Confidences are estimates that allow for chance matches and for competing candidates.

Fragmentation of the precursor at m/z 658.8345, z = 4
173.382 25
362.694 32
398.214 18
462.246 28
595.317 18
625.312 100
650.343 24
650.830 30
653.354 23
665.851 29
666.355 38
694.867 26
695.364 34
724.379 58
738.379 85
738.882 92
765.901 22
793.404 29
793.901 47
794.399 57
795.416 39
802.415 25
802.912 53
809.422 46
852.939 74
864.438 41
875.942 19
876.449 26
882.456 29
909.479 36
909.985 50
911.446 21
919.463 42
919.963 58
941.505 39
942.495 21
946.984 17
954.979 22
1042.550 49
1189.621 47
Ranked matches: {"GHAPVYVASFQSAQFTTAQ[+0.9840]HALTAK": "80%"}
Annotated peaks:
  362.694 b7++
  398.214 b8++
  462.246 b5
  595.317 y11++
  625.312 b6
  650.343 y12-H2O++
  650.830 y12-NH3++
  694.867 y13++
  695.364 y13++ M+1
  724.379 b7
  738.379 y14++
  738.882 y14++ M+1
  793.404 y15-H2O++
  793.901 y15-NH3++
  794.399 y15-NH3++ M+1
  795.416 b8
  802.415 y15++
  864.438 b9-H2O
  875.942 y16++
  876.449 y16++ M+1
  882.456 b9
  919.463 y17++
  919.963 y17++ M+1
  941.505 y9
  954.979 y18++
  1042.550 y10
  1189.621 y11

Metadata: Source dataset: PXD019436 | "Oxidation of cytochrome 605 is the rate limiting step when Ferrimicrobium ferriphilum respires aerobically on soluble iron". This one is from Ferrimicrobium acidiphilum DSM 19497. Conditions of this sample: strain: DSM 19497; material: cells. Digestion protease: trypsin. For these measurements the instrument was Orbitrap Fusion and fragmentation was done by HCD.